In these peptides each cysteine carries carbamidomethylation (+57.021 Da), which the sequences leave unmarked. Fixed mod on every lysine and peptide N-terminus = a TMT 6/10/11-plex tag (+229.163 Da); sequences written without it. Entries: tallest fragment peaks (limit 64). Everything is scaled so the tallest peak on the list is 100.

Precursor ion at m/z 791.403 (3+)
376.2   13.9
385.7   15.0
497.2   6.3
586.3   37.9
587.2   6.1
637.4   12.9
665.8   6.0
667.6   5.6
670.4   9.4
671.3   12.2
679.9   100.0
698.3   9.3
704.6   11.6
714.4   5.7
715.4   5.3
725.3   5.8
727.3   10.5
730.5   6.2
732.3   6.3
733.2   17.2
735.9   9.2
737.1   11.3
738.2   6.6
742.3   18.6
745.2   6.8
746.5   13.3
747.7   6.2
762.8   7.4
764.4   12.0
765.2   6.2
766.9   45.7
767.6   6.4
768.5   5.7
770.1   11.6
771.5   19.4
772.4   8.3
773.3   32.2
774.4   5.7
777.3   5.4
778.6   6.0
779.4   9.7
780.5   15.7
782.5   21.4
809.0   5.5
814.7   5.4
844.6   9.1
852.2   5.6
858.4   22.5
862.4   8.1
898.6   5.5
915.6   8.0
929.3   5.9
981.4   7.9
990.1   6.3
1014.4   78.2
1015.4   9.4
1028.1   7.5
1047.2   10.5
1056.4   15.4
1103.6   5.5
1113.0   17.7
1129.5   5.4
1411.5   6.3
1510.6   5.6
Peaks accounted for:
y1 +K 376.2
y3 +PL 586.3
y5 +EM(+15.99) 862.4
y10++ 679.9
b4 745.2
b5 +I 858.4
b7 +GV 1014.4
b11 1411.5
b12 +V 1510.6
y8-H2O 1129.5
b4-H2O 727.3
b13-H3PO4++ 771.5
y10-NH3++ or y10-H2O++ 671.3
y3 13C 587.2
b7 13C 1015.4
Candidates: {"SNS(+79.97)FIGVPNGEVEM(+15.99)PLK": 0.70, "S(+79.97)NSFIGVPNGEVEM(+15.99)PLK": 0.30}
Positional isomers that this scan does not fully resolve.
Measured neutral mass: 2371.187 Da

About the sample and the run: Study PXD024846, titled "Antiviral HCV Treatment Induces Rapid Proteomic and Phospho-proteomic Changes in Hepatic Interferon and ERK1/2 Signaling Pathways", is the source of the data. This sample is of Homo sapiens origin. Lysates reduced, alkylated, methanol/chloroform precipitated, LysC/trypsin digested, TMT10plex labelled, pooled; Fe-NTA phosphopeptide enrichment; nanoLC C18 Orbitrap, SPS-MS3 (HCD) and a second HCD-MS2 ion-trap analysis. Sample conditions: material: liver biopsy; clinical group: chronic hepatitis C virus infection; treatment: before and after direct-acting antiviral therapy mixed in TMT plex. Tandem mass spectra were obtained on Orbitrap Fusion. Fragments were measured at unit resolution, so match them within 0.5 m/z.